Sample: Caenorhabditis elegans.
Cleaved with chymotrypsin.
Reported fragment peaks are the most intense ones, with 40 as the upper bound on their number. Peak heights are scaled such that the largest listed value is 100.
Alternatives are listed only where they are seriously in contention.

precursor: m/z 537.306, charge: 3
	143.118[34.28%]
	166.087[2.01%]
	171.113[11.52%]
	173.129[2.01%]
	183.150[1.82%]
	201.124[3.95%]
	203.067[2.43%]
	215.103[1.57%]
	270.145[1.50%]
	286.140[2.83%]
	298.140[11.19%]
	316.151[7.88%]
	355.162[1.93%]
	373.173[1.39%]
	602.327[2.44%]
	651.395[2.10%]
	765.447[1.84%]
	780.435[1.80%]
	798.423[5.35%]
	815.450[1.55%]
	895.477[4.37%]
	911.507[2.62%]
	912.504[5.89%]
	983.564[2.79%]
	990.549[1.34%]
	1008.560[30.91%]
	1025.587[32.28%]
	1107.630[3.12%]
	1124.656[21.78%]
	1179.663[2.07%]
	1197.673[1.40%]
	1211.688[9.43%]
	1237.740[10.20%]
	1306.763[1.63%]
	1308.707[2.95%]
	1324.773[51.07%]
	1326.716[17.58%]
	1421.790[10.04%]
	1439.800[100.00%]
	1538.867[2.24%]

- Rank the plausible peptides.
  AVDSLVPIGRGQREL (confidence 0.99)

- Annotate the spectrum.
  143.118 -> a2, 171.113 -> b2, 173.129 -> internal SL-CO, 201.124 -> internal SL, 203.067 -> internal DS, 215.103 -> internal VD, 286.140 -> b3, 298.140 -> internal DSL-H2O, 316.151 -> internal DSL, 355.162 -> b4-H2O, 373.173 -> b4, 602.327 -> y5, 798.423 -> y7-NH3, 815.450 -> y7, 911.507 -> y8-NH3, 1008.560 -> y9-NH3, 1025.587 -> y9, 1107.630 -> y10-NH3, 1124.656 -> y10, 1237.740 -> y11, 1306.763 -> y12-H2O, 1324.773 -> y12, 1421.790 -> y13-H2O, 1439.800 -> y13, 1538.867 -> y14